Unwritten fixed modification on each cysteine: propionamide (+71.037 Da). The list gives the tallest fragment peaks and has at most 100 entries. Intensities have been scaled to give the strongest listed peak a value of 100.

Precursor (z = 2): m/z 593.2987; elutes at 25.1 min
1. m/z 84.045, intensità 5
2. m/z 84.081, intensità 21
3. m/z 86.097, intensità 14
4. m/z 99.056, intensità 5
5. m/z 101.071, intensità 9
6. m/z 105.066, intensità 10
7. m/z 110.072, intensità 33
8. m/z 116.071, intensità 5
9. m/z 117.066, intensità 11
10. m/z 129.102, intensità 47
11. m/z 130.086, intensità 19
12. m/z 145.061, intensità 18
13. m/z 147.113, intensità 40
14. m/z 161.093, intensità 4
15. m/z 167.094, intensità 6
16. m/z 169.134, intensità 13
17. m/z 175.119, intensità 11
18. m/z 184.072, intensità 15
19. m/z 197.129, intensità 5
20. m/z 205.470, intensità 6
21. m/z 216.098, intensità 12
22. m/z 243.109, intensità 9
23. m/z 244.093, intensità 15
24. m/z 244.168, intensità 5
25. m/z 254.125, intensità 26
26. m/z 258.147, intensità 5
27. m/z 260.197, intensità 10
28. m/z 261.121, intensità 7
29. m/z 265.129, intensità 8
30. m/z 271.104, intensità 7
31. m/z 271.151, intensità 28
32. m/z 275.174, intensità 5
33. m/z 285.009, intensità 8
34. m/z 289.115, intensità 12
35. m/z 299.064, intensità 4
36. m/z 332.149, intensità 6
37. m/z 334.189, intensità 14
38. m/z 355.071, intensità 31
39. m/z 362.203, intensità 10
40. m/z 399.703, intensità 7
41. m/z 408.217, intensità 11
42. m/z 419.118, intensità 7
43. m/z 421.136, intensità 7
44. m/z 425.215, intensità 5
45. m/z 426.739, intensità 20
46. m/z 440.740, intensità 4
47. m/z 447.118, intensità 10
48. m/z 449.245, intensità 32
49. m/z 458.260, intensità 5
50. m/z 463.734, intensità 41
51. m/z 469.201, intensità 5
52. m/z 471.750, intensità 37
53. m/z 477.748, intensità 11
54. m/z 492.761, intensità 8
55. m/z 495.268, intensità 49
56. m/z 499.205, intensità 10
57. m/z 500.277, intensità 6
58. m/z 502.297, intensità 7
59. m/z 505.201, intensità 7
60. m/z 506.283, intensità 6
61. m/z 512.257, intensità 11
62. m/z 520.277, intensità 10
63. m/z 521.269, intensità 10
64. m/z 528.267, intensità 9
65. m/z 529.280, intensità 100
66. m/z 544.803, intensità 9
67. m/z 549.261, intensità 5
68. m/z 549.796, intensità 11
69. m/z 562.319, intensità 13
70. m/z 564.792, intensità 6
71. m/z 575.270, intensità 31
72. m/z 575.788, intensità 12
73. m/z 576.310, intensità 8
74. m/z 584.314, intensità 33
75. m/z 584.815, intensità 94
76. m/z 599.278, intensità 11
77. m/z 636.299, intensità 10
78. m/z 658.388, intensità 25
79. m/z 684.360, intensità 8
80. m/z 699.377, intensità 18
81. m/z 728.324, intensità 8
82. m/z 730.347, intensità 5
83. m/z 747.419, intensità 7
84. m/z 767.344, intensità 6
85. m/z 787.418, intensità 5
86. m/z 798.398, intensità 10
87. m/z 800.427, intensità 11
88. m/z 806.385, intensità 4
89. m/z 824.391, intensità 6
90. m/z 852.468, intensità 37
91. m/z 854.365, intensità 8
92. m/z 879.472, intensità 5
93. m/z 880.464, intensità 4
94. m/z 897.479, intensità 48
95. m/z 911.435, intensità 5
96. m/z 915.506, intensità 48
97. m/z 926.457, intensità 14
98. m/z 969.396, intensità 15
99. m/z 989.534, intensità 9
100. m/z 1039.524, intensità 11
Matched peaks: Imm-Q-NH3 (84.045), Imm-K-NH3 (84.081), Imm-L/I (86.097), Imm-Q (101.071), Imm-H (110.072), a2 (117.066), y1-H2O (129.102), y1-NH3 (130.086), b2 (145.061), y1 (147.113), b3-H2O (184.072), y2-NH3 (258.147), a4 (261.121), b4-H2O (271.104), y2 (275.174), b4 (289.115), y3 (362.203), internal-HSLS (425.215), y8^2 (449.245), y4-NH3 (458.260), b6-H2O (469.201), y9^2 (492.761), y10-H2O^2 (512.257), y10^2 (521.269), y5 (562.319), y11^2 (564.792), y6 (699.377), y7 (800.427), b9-H2O (806.385), b9 (824.391), y8-H2O (879.472), y8-NH3 (880.464), y8 (897.479), b10 (911.435)
Peptide: GSGSPTHSLSQK (prob. 0.99)
Mods: none
Error: +3.6 ppm
Backbone bonds with an ion: 10 of 11
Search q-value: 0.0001
Source protein: Protein PIMREG (PIMREG, Q9BSJ6)
Location: 128-139
Taxon: Homo sapiens
Observed mass: 1184.583 Da
Order not fixed by the main ion series: S8-L9

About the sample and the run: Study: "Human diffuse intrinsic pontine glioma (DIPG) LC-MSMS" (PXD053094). The origin of the sample is Homo sapiens. Recorded for this sample: material: anti-Flag immunoprecipitate from whole-cell lysate; extract: Flag affinity pull-down, SDS-PAGE gel bands. Enzymatic digestion was performed using trypsin. Instrument: Q Exactive HF, HCD.